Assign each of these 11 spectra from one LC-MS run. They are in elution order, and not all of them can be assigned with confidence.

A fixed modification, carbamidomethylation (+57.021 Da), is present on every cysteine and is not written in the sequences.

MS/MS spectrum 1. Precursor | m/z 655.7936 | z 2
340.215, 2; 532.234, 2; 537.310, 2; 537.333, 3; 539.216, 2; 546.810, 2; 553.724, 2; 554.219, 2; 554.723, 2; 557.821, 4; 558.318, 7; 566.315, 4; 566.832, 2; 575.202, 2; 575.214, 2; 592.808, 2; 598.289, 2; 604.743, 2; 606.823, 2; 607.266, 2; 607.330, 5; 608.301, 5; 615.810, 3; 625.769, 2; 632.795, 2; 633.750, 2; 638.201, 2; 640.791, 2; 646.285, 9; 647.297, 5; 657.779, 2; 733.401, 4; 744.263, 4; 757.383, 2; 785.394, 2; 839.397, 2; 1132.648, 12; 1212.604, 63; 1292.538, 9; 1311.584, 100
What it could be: {"RRS[Phospho]PSPPPT[Phospho]R": "toss-up, 50%", "RRS[Phospho]PS[Phospho]PPPTR": "long shot, 5%"}
Peak labels under the best match:
646.285 b5-H2O+
647.297 y5+
566.315 b5-H3PO4+
733.401 y7-H3PO4+
532.234 y4-H2O+

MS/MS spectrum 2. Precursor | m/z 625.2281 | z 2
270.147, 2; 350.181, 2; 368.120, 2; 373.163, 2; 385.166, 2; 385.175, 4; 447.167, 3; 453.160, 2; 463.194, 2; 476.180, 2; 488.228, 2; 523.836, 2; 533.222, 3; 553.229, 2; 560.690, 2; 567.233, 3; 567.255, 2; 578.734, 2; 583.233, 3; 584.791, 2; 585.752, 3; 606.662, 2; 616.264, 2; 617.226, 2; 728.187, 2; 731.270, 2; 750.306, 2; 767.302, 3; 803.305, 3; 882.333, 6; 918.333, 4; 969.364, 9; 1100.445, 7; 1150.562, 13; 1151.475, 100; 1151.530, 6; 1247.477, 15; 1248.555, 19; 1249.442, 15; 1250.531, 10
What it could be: {"S[Phospho]LSDSESDDSK": "very likely, 95%"}
Mass error: +1.7 ppm | Intensity explained: 21% | Taxon: Homo sapiens
Peak labels:
1249.442 parent+
969.364 y9+
882.333 y8+
918.333 b9-H3PO4+
385.175 b4-H3PO4+
447.167 y4-NH3+
767.302 y7+
803.305 b8-H3PO4+
533.222 y5-H2O+
368.120 b3+
476.180 y9-H2O++
270.147 b3-H3PO4+

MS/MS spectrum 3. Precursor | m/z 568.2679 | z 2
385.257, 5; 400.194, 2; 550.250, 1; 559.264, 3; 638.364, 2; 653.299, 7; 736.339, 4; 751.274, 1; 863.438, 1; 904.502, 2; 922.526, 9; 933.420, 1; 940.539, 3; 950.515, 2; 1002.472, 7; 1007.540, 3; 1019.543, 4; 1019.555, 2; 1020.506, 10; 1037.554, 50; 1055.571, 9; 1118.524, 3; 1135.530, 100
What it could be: {"DQRPSS[Phospho]PIR": "likely, 80%", "DQRPS[Phospho]SPIR": "long shot, 20%"}
Taxon: Homo sapiens
Peak labels under the best match:
1135.530 parent+
1020.506 y8+
922.526 y8-H3PO4+
1002.472 y8-H2O+
653.299 b6-H3PO4+
385.257 y3+
736.339 y6+
559.264 parent-H2O++
400.194 b3+
638.364 y6-H3PO4+
863.438 b8-H3PO4+
751.274 b6+

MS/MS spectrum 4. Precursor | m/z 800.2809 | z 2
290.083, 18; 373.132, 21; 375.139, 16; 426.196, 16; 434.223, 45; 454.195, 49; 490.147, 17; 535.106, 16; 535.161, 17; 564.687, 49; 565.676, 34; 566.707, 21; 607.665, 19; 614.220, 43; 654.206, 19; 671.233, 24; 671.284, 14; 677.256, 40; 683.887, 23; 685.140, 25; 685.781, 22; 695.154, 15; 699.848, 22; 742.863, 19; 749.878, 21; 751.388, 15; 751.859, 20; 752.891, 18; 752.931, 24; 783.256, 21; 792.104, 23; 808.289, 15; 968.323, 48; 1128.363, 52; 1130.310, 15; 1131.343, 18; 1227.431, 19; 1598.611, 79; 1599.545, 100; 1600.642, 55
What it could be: {"EENVCCMY[Phospho]SAEK": "near certain, 99%"}
Mass error: +1.3 ppm | Intensity explained: 45% | Taxon: Homo sapiens
Peak labels:
1599.545 parent+
1128.363 y8+
564.687 y8++
454.195 b4-H2O+
968.323 y7+
434.223 y4+
614.220 y9++
677.256 y5+
671.233 y10++
373.132 b3+
1227.431 y9+
535.106 internal CMY[Phospho]
808.289 y6+

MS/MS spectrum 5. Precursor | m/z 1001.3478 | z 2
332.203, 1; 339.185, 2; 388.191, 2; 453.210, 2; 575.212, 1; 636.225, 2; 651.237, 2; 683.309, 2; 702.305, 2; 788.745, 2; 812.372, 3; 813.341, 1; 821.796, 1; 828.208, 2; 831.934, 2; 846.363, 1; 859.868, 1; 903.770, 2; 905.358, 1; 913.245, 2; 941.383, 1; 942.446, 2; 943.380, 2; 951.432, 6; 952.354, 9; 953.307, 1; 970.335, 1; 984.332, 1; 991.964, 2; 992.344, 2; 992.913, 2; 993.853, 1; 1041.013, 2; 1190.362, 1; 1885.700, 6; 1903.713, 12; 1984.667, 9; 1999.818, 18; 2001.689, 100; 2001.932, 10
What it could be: {"FNDS[Phospho]EGDDTEETEDYR": "likely, 65%", "FNDSEGDDT[Phospho]EETEDYR": "long shot, 25%"}
Taxon: Homo sapiens
Peak labels under the best match:
2001.689 parent+
952.354 parent-H3PO4++
828.208 b7-NH3+
453.210 y3+
992.344 parent-H2O++
683.309 y5+
575.212 b5-H3PO4+
941.383 y7+
821.796 y14-H3PO4++
1190.362 b10+

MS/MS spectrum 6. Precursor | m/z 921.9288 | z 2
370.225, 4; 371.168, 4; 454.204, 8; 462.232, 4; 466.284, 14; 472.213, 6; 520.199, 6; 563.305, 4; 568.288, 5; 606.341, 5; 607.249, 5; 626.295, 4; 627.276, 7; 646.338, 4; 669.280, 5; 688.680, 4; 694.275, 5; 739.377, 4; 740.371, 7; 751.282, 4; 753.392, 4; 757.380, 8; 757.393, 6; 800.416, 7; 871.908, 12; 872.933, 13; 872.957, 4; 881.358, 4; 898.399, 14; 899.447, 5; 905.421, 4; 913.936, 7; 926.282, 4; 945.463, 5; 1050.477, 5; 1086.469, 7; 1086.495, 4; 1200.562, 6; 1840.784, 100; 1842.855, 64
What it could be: {"QNQTTAISTPAS[Phospho]SEISK": "likely, 65%", "QNQTTAISTPASSEIS[Phospho]K": "long shot, 15%", "QNQTTAISTPASS[Phospho]EISK": "long shot, 10%"}
Taxon: Homo sapiens
Peak labels under the best match:
1842.855 parent+
898.399 y8+
872.933 parent-H3PO4++
757.380 b7+
454.204 b4-H2O+
800.416 y8-H3PO4+
740.371 b7-NH3+
627.276 b6-NH3+
1086.469 y10+
472.213 b4+
945.463 b9+
881.358 y8-NH3+
563.305 y5+
739.377 b7-H2O+
371.168 b3+
626.295 b6-H2O+

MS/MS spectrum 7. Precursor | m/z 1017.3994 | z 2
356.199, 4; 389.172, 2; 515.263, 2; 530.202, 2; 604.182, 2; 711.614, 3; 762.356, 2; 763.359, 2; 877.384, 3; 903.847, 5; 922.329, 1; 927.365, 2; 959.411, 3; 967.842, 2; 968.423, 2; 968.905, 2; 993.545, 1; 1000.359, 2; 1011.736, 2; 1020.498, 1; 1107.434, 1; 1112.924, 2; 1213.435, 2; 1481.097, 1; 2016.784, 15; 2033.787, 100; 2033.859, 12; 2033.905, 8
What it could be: {"LNQVCFDDDGTSS[Phospho]PQDR": "toss-up, 60%", "LNQVCFDDDGTS[Phospho]SPQDR": "long shot, 15%", "LNQVCFDDDGT[Phospho]SSPQDR": "long shot, 10%"}
Taxon: Homo sapiens
Peak labels under the best match:
903.847 y15++
356.199 b3+
877.384 b7+
762.356 b6+
927.365 y8+
515.263 y4+
968.423 parent-H3PO4++
1107.434 b9+

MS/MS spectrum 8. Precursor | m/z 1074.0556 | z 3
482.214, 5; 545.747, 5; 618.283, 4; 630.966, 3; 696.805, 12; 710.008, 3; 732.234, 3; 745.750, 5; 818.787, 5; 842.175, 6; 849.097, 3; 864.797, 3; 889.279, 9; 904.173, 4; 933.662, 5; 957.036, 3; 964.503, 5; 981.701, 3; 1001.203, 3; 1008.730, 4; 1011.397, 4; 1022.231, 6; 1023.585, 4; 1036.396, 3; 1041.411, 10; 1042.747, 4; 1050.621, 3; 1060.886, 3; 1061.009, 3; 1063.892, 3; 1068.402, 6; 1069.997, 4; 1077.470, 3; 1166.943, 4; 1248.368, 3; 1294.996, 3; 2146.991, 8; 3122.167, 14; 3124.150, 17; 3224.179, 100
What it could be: {"Y[Phospho]DWSGAEES[Phospho]DDENAVCAAQNCQRPCK": "toss-up, 45%", "YDWS[Phospho]GAEES[Phospho]DDENAVCAAQNCQRPCK": "long shot, 10%"}
Peak labels under the best match:
696.805 y11++
1041.411 parent-H3PO4+++
889.279 b7+
545.747 y8++
1294.996 y22++

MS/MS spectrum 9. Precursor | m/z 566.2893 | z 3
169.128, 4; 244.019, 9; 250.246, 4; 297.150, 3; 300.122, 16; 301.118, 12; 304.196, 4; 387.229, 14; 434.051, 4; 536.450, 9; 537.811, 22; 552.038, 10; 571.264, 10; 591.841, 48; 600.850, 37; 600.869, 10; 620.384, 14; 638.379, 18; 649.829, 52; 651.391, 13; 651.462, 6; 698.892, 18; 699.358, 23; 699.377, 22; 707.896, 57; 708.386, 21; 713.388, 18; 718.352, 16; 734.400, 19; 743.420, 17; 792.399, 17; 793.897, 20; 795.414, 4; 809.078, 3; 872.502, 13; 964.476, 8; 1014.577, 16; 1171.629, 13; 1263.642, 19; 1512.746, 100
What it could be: {"[Acetyl]-AADVSVTHRPPLS[Phospho]PK": "very likely, 85%"}
Mass error: +6.8 ppm | Intensity explained: 49% | Taxon: Homo sapiens
Peak labels:
1512.746 y13+
707.896 y13-H3PO4++
649.829 y11++
600.850 y11-H3PO4++
699.377 y12++
743.420 y14-H3PO4++
792.399 y14++
300.122 b3+
718.352 y6+
1014.577 y9-H3PO4+
620.384 y6-H3PO4+

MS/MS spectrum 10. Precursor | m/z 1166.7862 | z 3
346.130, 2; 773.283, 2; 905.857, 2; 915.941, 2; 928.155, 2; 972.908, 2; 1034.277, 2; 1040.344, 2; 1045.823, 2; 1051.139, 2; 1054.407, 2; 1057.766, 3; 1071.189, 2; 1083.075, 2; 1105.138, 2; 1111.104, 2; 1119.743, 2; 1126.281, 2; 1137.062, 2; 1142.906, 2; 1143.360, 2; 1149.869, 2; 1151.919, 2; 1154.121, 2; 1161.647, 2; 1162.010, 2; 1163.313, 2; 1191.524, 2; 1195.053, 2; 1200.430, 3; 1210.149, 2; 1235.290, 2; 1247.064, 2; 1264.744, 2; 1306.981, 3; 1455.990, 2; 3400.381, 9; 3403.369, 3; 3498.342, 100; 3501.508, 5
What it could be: {"ESES[Phospho]ALMEDRDESEVSDEGGS[Phospho]PISSEGQEPR": "long shot, 15%", "ESES[Phospho]ALMEDRDESEVSDEGGSPISS[Phospho]EGQEPR": "long shot, 10%", "ESES[Phospho]ALMEDRDESEVSDEGGSPIS[Phospho]SEGQEPR": "long shot, 10%"}
Peak labels under the best match:
3498.342 parent+
1200.430 b21++
346.130 b3+

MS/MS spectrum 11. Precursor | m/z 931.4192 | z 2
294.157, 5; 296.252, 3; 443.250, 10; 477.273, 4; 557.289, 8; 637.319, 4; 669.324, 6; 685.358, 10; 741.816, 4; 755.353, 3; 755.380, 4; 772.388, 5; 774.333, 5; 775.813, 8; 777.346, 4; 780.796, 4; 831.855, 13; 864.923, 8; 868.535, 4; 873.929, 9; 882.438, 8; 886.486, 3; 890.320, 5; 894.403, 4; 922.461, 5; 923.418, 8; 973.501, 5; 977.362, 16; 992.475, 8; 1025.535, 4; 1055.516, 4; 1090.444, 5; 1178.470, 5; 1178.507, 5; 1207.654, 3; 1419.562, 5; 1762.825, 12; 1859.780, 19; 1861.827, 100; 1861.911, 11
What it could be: {"SLLENQSLSSSCES[Phospho]LK": "toss-up, 40%", "SLLENQSLSSS[Phospho]CESLK": "long shot, 25%", "SLLENQSLSS[Phospho]SCESLK": "long shot, 20%"}
Taxon: Homo sapiens
Peak labels under the best match:
1861.827 parent+
977.362 y8+
685.358 b6+
443.250 b4+
557.289 b5+
882.438 parent-H3PO4++
992.475 y9-H3PO4+
1090.444 y9+
890.320 y7+
772.388 b7+
1419.562 y12+
755.353 b7-NH3+

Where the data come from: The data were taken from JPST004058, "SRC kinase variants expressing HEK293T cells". Sample species: Homo sapiens. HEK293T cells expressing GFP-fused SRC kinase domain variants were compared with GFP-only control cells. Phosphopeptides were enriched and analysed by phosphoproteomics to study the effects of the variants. The sample: strain: HEK293T; material: cell lysate; extract: TiO2 phosphopeptide enrichment. For digestion, trypsin was used.